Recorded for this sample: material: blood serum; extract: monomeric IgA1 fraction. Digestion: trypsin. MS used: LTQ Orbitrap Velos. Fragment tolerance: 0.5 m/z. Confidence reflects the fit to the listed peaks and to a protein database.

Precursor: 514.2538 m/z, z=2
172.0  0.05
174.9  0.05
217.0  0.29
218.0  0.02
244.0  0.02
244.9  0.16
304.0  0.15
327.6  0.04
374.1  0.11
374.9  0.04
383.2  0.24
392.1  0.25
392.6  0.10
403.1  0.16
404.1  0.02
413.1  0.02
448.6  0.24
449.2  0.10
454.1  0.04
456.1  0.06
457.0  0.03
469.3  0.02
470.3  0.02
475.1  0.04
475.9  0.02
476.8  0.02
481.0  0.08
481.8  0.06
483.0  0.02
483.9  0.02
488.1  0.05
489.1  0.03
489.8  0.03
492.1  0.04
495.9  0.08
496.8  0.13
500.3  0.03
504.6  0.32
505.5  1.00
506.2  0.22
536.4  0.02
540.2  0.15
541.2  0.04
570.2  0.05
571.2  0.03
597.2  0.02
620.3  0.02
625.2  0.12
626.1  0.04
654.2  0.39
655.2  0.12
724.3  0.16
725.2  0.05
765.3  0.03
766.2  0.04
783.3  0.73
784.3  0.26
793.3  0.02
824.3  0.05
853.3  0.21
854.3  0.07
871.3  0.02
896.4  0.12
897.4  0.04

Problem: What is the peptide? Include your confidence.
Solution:
- MLENHVER (confidence 0.99)

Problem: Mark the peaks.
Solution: 174.9: y1, 304.0: y2, 403.1: y3, 540.2: y4, 654.2: y5, 327.6: y5^2, 783.3: y6, 392.1: y6^2, 896.4: y7, 448.6: y7^2, 244.9: b2, 374.1: b3, 488.1: b4, 625.2: b5, 724.3: b6, 853.3: b7, 765.3: y6-H2O, 766.2: y6-NH3, 383.2: y6-H2O^2, 217.0: a2, 597.2: a5, 505.5: prec-H2O^2, 506.2: prec-NH3^2, 374.9: b3 isotope, 404.1: y3 isotope, 541.2: y4 isotope, 626.1: b5 isotope, 655.2: y5 isotope, 725.2: b6 isotope, 784.3: y6 isotope, 854.3: b7 isotope, 897.4: y7 isotope

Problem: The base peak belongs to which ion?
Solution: Identity of m/z 505.5: prec-H2O^2 - the whole peptide after loss of water.

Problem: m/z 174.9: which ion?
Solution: m/z 174.9, ion y1, the last residue (R), charge 1+.

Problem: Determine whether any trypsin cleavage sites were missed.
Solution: There are none.